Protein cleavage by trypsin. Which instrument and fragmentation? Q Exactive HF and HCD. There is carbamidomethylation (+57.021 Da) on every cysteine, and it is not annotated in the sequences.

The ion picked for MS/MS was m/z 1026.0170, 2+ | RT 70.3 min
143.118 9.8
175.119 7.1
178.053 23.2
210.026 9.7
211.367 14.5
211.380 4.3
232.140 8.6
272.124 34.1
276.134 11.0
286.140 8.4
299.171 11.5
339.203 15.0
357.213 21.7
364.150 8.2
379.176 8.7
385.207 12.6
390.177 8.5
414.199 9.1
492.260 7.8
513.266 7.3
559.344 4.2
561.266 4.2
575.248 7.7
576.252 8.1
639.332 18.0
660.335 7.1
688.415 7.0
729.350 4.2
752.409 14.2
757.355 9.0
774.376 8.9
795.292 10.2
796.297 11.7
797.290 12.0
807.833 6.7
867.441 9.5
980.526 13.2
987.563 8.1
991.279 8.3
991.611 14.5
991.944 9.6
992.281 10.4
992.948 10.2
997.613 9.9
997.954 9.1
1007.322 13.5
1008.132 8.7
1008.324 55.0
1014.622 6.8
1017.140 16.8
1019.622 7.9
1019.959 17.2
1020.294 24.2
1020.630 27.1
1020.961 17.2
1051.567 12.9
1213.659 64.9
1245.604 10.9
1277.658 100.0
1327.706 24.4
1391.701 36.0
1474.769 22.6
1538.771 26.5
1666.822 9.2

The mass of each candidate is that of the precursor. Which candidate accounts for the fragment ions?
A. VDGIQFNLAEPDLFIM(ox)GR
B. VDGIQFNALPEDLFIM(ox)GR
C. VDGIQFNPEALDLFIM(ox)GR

C. The counts of b and y ions that match are 16 for A, 16 for B and 18 for C.

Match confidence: 0.99
Fragment assignments: y_1 at 175.12; y_2 at 232.14; b_3 at 272.12; internal DGI at 286.14; internal GIQ at 299.17; a_4 at 357.21; y_3 at 379.18; b_4 at 385.21; internal QFN at 390.18; internal DGIQ at 414.20; y_4 at 492.26; b_5 at 513.27; y_5 at 639.33; b_6 at 660.34; y_6-CH4SO at 688.42; y_6 at 752.41; b_7-NH3 at 757.36; b_7 at 774.38; y_7 at 867.44; y_8 at 980.53; y_9-CH4SO at 987.56; y_9 at 1051.57; y_11-CH4SO at 1213.66; y_11 at 1277.66; y_12-CH4SO at 1327.71; y_12 at 1391.70; y_13-CH4SO at 1474.77; y_13 at 1538.77; y_14 at 1666.82